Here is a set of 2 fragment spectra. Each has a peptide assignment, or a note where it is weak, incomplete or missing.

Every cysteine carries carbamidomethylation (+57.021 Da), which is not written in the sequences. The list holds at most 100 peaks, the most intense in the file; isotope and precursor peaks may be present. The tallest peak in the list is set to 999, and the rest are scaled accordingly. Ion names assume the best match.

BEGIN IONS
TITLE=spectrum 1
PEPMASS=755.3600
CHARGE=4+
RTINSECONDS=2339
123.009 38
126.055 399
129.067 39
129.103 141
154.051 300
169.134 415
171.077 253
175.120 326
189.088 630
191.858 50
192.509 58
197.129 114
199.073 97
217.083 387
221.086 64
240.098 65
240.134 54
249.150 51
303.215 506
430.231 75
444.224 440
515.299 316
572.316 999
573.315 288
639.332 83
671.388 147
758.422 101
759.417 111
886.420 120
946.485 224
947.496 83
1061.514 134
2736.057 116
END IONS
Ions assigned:
y5: 572.316
a2: 189.088
y2: 303.215
internal QPFA: 444.224
internal PV-CO: 169.134
b2: 217.083
y4: 515.299
y5 iso1: 573.315
y9: 946.485
y6: 671.388
y1-H2O: 129.103
y10: 1061.514
internal PV: 197.129
y7: 758.422
b2-H2O: 199.073
y9 iso1: 947.496
y4-H2O²⁺: 249.150
Peptide call: SEPVK(+42.01)EESSELEQPFAQDTSSVGPDRK (confidence 0.45) or (+42.01)-SEPVKEESSELEQPFAQDTSSVGPDRK (confidence 0.45)
Localization is not certain.

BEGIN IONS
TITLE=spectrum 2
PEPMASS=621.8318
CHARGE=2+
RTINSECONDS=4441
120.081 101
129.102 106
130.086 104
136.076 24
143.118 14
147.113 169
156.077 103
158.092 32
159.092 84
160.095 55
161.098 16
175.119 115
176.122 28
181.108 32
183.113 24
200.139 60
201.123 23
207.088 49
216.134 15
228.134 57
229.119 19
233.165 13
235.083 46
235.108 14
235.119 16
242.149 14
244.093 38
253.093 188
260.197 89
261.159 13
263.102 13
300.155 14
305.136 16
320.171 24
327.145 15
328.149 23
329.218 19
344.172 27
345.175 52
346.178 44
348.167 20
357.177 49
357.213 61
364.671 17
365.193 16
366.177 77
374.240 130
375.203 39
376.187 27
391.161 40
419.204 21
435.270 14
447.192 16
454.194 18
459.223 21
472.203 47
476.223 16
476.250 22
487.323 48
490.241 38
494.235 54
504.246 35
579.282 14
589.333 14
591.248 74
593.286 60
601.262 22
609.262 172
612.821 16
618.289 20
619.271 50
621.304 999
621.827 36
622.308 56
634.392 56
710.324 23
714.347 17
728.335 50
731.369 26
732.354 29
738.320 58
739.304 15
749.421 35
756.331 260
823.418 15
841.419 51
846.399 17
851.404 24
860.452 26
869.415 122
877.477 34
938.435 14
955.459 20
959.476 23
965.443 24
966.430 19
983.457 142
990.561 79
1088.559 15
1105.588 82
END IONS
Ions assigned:
b6: 756.331
b2: 253.093
b5: 609.262
y1: 147.113
b8: 983.457
y3: 374.240
b7: 869.415
y1-H2O: 129.102
y1-NH3: 130.086
imm F: 120.081
y2: 260.197
y9: 1105.588
y8: 990.561
b3: 366.177
b5-H2O: 591.248
y3-NH3: 357.213
internal IN-CO: 200.139
b6-H2O: 738.320
internal IN: 228.134
y5: 634.392
b4: 494.235
a7: 841.419
a6: 728.335
internal N(+0.98)LQ: 357.177
y4: 487.323
internal N(+0.98)LQD: 472.203
b2-H2O: 235.083
internal QDF: 391.161
internal FIN: 375.203
internal QD: 244.093
prec²⁺: 621.827
y6: 749.421
internal LQDF: 504.246
y7: 877.477
internal DFI: 376.187
y7-NH3: 860.452
b7-H2O: 851.404
b8-H2O: 965.443
internal N(+0.98)L-CO: 201.123
a8: 955.459
b3-H2O: 348.167
b8-NH3: 966.430
internal N(+0.98)L: 229.119
b4-H2O: 476.223
prec-H2O²⁺: 612.821
b5²⁺: 305.136
y9-NH3: 1088.559
b6-NH3: 739.304
internal LQ: 242.149
internal DF-CO: 235.108
internal FI-CO: 233.165
internal FI: 261.159
internal DF: 263.102
Peptide call: HN(+0.98)LQDFINIK (confidence 0.99)

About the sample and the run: The sample analysed here came from Homo sapiens. Proteolysis: trypsin. Tandem mass spectra were obtained by HCD.